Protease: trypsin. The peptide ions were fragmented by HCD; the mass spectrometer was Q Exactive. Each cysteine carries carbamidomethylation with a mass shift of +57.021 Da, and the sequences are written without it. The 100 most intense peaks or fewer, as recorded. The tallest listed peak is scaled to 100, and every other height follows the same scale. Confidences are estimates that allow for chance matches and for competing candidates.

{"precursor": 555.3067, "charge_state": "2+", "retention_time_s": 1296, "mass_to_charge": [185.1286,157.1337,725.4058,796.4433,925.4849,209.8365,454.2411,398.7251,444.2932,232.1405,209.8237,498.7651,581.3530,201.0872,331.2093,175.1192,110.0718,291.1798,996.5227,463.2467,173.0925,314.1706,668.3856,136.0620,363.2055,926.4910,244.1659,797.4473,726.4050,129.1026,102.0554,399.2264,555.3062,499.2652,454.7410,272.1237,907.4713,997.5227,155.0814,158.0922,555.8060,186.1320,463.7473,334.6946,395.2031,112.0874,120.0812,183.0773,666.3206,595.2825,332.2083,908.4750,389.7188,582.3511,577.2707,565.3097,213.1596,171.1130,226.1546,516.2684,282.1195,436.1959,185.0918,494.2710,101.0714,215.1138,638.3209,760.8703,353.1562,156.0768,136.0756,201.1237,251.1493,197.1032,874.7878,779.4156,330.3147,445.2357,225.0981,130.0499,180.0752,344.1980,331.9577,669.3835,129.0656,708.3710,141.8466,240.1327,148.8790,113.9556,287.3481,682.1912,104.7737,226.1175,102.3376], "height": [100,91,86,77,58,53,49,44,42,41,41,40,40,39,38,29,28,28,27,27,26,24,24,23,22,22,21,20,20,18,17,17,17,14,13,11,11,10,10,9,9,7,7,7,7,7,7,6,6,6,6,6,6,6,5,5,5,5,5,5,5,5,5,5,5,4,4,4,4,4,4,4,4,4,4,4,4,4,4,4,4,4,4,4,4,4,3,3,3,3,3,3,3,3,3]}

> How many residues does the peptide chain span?
11 residues in total.

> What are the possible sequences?
LAEAGSHLVGR (99%)

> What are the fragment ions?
{"101.0714": "int AG-28", "102.0554": "imm E", "110.0718": "imm H", "112.0874": "imm R-17", "129.0656": "int AG", "157.1337": "a2", "158.0922": "y1-17", "173.0925": "int AE-28", "175.1192": "y1", "183.0773": "int AE-18", "185.1286": "b2", "186.1320": "b2+i", "197.1032": "int SH-28", "201.0872": "int AE", "213.1596": "int LV", "215.1138": "y2-17", "225.0981": "int SH", "232.1405": "y2", "251.1493": "int HL", "272.1237": "int AEA", "282.1195": "int GSH", "291.1798": "y5(2+)", "314.1706": "b3", "331.2093": "y3", "334.6946": "y6(2+)", "353.1562": "int AGSH", "363.2055": "y7(2+)", "389.7188": "y8-18(2+)", "395.2031": "int GSHL", "398.7251": "y8(2+)", "399.2264": "y8(2+)+i", "444.2932": "y4", "454.2411": "y9-18(2+)", "454.7410": "y9-18(2+)+i", "463.2467": "y9(2+)", "463.7473": "y9(2+)+i", "498.7651": "y10(2+)", "499.2652": "y10(2+)+i", "555.3062": "parent(2+)", "555.8060": "parent(2+)+i", "581.3530": "y5", "582.3511": "y5+i", "666.3206": "b7", "668.3856": "y6", "669.3835": "y6+i", "725.4058": "y7", "726.4050": "y7+i", "796.4433": "y8", "797.4473": "y8+i", "907.4713": "y9-18", "908.4750": "y9-18+i", "925.4849": "y9", "926.4910": "y9+i", "996.5227": "y10", "997.5227": "y10+i"}

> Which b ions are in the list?
b2, b3 and b7.